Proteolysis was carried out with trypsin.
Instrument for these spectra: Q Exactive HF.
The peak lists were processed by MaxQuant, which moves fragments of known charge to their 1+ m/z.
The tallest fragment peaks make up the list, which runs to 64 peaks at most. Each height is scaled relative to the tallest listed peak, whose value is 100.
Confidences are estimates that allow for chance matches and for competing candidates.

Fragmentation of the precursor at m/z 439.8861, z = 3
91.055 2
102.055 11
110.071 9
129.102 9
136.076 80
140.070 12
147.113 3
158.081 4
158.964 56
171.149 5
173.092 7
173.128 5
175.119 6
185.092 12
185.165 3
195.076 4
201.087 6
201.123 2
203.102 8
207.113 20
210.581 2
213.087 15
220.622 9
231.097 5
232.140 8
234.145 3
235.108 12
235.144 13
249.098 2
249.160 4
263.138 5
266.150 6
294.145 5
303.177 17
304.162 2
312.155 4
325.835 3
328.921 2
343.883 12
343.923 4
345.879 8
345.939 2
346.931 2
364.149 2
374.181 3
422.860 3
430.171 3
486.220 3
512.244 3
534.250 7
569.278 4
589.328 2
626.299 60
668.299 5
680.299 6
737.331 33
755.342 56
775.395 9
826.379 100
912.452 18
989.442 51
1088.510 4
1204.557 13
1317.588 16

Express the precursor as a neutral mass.
1316.636 Da, calculated as (m/z − 1.00728) × 3.

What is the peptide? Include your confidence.
LYEHGELNQSK 99%

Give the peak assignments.
102.055: imm(E), 110.071: imm(H), 129.102: y1-H2O, 136.076: imm(Y), 147.113: y1, 173.092: y3-NH3^2, 234.145: y2, 249.160: a2, 512.244: y9-H2O^2, 589.328: y5, 775.395: y7, 912.452: y8, 1204.557: y10

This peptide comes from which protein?
ArnR1-like winged helix-turn-helix domain-containing protein (NVIE_027020, A0A060HKD7), residues 19 to 29.

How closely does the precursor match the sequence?
With a calculated m/z of 439.8860, the error comes to +0.3 ppm.

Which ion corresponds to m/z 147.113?
The peak at m/z 147.113 is y1: the last residue (K), charge 1+.